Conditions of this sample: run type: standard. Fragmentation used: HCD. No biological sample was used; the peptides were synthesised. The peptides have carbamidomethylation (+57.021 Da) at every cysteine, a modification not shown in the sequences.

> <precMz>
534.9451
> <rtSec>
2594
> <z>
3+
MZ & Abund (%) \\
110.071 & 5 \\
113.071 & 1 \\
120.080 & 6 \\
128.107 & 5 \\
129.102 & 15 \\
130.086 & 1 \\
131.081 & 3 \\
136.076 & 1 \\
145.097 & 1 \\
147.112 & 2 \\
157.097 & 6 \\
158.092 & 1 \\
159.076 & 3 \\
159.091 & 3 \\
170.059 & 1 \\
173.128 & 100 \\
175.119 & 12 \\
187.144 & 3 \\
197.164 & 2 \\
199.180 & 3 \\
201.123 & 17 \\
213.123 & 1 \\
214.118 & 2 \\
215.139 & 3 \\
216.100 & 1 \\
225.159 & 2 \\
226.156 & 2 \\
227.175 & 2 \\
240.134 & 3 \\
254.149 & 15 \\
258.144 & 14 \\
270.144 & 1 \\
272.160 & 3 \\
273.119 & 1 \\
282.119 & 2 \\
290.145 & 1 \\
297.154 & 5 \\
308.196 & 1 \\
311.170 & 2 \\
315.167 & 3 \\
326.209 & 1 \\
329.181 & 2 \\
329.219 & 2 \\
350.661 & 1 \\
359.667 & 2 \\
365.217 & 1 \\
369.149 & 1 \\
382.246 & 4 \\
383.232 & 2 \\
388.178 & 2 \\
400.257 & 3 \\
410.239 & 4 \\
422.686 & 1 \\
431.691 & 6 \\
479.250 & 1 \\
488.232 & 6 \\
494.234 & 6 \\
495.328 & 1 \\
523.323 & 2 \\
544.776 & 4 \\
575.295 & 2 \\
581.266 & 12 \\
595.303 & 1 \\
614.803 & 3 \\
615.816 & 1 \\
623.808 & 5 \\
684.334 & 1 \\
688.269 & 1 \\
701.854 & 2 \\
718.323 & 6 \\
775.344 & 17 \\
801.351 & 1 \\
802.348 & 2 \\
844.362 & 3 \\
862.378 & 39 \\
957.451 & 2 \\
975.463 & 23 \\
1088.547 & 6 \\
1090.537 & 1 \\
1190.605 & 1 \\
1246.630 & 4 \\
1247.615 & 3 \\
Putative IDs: {"SIGVGTLLSGHSGFDR": "99%"}
Mods: none
Chemical formula: C69H111N21O23
Error: -1.7 ppm
Order taken from the database: S1-I2, G13-F14
Assigned peaks: a2 (173.128); y8 (862.378); y9 (975.463); y7 (775.344); b2 (201.123); int(GV-CO) (129.102); int(GTL-H2O) (254.149); b3 (258.144); y5 (581.266); y1 (175.119); y10 (1088.547); y6 (718.323); y8^2 (431.691); y9^2 (488.232); int(GV) (157.097); y4 (494.234); F immonium (120.080); y12^2 (623.808); H immonium (110.071); y10^2 (544.776); int(GTL) (272.160); int(GVGT) (315.167); int(GT) (159.076); int(GT-CO) (131.081); int(TL-CO) (187.144); int(LL-CO) (199.180); int(TL) (215.139); b3-H2O (240.134); y8-H2O (844.362); y12-H2O^2 (614.803); y6^2 (359.667); int(SGH) (282.119); y14^2 (701.854); int(GVG) (214.118); y9-H2O (957.451); int(LL) (227.175); y7^2 (388.178); y11^2 (595.303); y2 (290.145); y8-H2O^2 (422.686); int(SGHS) (369.149); y6-H2O^2 (350.661); y2-NH3 (273.119); y1-NH3 (158.092)